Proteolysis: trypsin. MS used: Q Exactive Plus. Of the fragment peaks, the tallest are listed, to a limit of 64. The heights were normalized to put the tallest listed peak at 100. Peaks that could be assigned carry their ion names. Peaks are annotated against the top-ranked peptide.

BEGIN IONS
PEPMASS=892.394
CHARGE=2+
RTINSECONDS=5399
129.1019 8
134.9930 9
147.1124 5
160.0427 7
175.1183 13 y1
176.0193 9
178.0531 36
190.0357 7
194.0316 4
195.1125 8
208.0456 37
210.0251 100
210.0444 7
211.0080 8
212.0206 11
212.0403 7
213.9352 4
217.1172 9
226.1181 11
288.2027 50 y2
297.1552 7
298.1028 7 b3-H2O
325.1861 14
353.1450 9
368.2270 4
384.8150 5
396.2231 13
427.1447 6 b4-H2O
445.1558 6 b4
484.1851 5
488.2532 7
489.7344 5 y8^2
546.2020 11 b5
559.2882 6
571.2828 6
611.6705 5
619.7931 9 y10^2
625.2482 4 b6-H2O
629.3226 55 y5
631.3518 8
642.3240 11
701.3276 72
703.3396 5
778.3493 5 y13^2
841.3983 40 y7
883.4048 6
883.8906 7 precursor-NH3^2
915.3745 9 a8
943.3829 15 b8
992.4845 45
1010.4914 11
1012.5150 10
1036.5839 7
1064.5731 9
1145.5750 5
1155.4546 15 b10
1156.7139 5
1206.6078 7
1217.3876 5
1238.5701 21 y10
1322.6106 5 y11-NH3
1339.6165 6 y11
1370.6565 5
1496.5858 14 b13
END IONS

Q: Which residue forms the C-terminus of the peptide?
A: Arginine (R).

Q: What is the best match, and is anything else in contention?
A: (ac)-ADSETPYHPDPEDLR, probability 99%

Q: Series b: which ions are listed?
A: b4, b5, b8, b10 and b13.

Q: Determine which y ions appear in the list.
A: y1, y2, y5, y7, y8, y10, y11 and y13.

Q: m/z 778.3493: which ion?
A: That peak, m/z 778.3493, is y13^2: the last 13 residues (SETPYHPDPEDLR), charge 2+.